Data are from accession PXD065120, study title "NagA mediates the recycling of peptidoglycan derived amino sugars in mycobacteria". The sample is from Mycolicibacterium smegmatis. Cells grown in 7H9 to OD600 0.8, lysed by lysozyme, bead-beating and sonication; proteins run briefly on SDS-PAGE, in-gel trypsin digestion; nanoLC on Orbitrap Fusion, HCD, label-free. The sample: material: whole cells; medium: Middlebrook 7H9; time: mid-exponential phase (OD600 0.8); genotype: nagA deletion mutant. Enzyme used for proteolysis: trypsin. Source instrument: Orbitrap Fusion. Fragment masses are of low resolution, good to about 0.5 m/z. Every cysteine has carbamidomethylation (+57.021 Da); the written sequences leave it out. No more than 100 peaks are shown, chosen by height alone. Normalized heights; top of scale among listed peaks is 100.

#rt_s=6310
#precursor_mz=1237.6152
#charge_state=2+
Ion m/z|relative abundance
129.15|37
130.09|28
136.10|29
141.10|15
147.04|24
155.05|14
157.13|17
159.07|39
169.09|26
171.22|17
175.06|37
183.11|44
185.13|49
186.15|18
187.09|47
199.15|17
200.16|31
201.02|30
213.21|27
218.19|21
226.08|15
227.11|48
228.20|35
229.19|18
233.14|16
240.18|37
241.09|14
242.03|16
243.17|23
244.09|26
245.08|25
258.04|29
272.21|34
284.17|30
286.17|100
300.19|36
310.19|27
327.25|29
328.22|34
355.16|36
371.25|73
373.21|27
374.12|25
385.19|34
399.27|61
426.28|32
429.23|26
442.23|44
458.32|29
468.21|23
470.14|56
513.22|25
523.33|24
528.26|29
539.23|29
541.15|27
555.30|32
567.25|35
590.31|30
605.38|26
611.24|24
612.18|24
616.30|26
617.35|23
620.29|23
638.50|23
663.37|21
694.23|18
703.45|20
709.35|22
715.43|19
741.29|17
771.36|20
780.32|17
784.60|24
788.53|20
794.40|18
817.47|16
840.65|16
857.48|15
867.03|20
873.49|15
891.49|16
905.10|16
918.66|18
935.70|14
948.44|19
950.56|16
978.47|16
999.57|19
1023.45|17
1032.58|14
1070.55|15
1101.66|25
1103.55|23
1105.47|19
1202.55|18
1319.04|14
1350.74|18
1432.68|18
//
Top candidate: ALSAPETAAVMDDVANFTDIAPVR
Est. probability: 0.90
Alternatives: none
PTMs: none
Chemical formula: C107H172N28O37S
Bond coverage: 12 of 23
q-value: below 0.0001
Protein's organism: Mycolicibacterium smegmatis
Neutral mass: 2473.216 Da
Residues the ladder does not order: A1-L2, A4-A8, A9-M11, N16-F17, T18-D19, P22-V23
What each peak is: 157.13: a2 or y1-H2O, 175.06: y1, 185.13: b2, 244.09: a3, 272.21: b3, 371.25: y3, 442.23: y4, 555.30: y5, 741.29: b8, 771.36: y7, 794.40: b9-H2O, 1032.58: y9, 1103.55: y10, 1202.55: y11, 1432.68: y13